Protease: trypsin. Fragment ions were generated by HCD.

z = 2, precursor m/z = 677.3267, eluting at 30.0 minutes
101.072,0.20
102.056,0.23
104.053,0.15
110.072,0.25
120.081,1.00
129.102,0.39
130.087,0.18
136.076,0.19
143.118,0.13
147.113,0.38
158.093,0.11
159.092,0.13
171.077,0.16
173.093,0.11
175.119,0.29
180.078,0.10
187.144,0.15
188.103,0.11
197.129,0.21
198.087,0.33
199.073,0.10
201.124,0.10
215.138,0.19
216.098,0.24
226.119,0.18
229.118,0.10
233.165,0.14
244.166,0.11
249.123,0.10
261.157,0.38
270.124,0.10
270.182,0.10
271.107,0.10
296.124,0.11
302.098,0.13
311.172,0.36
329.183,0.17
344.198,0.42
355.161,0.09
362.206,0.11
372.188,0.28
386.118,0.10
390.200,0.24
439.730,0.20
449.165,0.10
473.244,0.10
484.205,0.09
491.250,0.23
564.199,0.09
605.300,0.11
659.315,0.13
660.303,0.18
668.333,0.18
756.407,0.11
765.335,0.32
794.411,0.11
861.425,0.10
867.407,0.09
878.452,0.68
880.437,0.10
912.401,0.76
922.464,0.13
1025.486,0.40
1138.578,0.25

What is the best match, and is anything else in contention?
QSIIFC[Carbamidomethyl]NSTQR
Match confidence: highly likely

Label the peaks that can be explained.
a1 at 101.072; imm(F) at 120.081; y1-NH3 at 158.093; y1 at 175.119; a2 at 188.103; b2-H2O at 198.087; b2-NH3 at 199.073; b2 at 216.098; b3-H2O at 311.172; b3 at 329.183; y4-H2O at 473.244; y5 at 605.300; precursor-H2O++ at 668.333; y6 at 765.335; y7 at 912.401; y8 at 1025.486; y9 at 1138.578